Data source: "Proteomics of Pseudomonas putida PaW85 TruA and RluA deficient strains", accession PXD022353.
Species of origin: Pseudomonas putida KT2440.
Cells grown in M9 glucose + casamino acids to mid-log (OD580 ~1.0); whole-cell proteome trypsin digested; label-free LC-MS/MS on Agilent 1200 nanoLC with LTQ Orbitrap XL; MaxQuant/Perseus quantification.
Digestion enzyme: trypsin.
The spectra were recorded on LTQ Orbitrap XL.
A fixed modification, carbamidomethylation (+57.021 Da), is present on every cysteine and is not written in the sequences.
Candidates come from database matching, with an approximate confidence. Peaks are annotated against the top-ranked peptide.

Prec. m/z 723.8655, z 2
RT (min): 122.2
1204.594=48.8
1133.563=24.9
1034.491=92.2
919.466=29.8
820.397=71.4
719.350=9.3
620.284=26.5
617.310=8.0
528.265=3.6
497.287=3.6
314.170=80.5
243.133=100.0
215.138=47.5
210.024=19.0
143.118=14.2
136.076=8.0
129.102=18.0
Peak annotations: 243.133 = b(2), 1034.491 = y(9), 314.170 = b(3), 820.397 = y(7), 1204.594 = y(11), 215.138 = a(2), 919.466 = y(8), 620.284 = y(5), 1133.563 = y(10), 719.350 = y(6), 528.265 = b(5)
Proposed peptide: IEAVDVTVEQGMR
Reliability: 0.99
Close rivals: none
PTMs: none
Formula: C60H103N17O22S
Theoretical neutral mass: 1445.7184 Da
Error: -1.4 ppm
Explained intensity: 88%
Bonds covered: 7 of 12
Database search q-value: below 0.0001
Organism: Pseudomonas putida
Observed mass: 1445.716 Da